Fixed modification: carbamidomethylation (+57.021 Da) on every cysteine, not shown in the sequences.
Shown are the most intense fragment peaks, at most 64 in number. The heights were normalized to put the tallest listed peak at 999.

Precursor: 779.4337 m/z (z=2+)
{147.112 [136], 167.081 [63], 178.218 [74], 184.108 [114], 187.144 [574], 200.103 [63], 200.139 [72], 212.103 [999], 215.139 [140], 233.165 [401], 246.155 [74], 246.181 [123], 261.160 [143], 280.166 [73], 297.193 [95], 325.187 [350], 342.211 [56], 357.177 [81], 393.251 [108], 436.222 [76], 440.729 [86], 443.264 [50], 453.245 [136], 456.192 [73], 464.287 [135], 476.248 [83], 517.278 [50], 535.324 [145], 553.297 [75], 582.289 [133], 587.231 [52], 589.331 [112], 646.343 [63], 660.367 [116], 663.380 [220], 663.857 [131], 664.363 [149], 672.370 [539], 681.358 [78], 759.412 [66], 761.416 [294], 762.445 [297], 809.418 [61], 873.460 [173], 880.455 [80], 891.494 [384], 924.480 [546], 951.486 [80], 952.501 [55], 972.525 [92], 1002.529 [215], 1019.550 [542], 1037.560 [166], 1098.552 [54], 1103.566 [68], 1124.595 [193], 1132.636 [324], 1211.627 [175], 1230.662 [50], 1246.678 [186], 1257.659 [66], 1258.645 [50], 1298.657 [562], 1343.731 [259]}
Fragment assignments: 147.112 (y1 +K) | 246.181 (y2 +V) | 393.251 (y3 +F) | 464.287 (y4 +A) | 535.324 (y5 +A) | 663.380 (y6 +Q) | 762.445 (y7 +V) | 891.494 (y8 +E) | 1019.550 (y9 +Q) | 1132.636 (y10 +I) | 1246.678 (y11 +N) | 1343.731 (y12 +P) | 672.370 (y12^2) | 215.139 (b2 +TL) | 1002.529 (y9-17) | 663.857 (y12-17^2) | 187.144 (a2) | 184.108 (PN-28 internal) | 200.103 (QA internal) | 212.103 (PN internal) | 325.187 (LPN internal) | 357.177 (QEV internal) | 453.245 (PNIQ internal) | 582.289 (PNIQE internal) | 681.358 (PNIQEV internal) | 664.363 (y12-17^2 M+1)
Best hit: TLPNIQEVQAAFVK (confidence 0.99)
Mass error: -2.2 ppm | Source protein: Myotubularin-related protein 10 (MTMR10, Q9NXD2) | Location: 335-348 | Observed mass: 1556.853 Da
Another precursor seems to contribute: FLSSSLYTALTEAR/2 at m/z 779.91, with 246.155 (y2) | 261.160 (b2) | 476.248 (y4) | 589.331 (y5) | 660.367 (y6) | 761.416 (y7) | 924.480 (y8) | 1037.560 (y9) | 1124.595 (y10) | 1211.627 (y11) | 1298.657 (y12)

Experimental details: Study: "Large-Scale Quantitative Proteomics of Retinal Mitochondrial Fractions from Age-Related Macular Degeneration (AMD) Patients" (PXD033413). The origin of the sample is Homo sapiens. The proteins were cleaved with trypsin. Mass spectrometer used: Orbitrap Fusion Lumos.